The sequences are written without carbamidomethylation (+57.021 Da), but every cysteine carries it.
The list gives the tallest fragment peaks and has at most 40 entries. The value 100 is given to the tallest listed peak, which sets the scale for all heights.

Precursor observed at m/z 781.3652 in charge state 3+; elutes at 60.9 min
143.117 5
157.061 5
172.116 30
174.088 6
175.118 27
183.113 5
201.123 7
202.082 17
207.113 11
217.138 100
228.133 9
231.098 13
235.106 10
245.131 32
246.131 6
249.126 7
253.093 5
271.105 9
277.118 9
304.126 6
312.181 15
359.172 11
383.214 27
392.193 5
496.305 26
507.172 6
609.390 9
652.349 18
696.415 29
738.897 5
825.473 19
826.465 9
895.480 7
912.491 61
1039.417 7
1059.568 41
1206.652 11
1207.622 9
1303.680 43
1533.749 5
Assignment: MLNSSFEDDPFFSESILAHR (0.99)
Elemental formula: C104H152N26O34S
Calculated monoisotopic mass: 2341.0685 Da
Precursor mass error: +2.2 ppm
Share of listed intensity explained: 79%
Cleavages seen: 14 of 19
From protein: Myeloid leukemia factor 1 (MLF1, P58340)
Protein positions: 4-23
Species: Homo sapiens
Neutral mass: 2341.074 Da
Annotated peaks:
int(NS-CO)	174.088
y1	175.118
int(SI-H2O)	183.113
int(SI)	201.123
int(NS)	202.082
a2	217.138
b2	245.131
int(FE-CO)	249.126
int(FE)	277.118
y2	312.181
b3	359.172
y3	383.214
y4	496.305
y5	609.390
y11++	652.349
y6	696.415
y7	825.473
y8-NH3	895.480
y8	912.491
b9	1039.417
y9	1059.568
y10	1206.652
y11	1303.680
y13	1533.749

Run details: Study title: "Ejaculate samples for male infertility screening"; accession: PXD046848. The sample originates from Homo sapiens. Proteins were digested with trypsin. The peptides were measured on Q Exactive HF.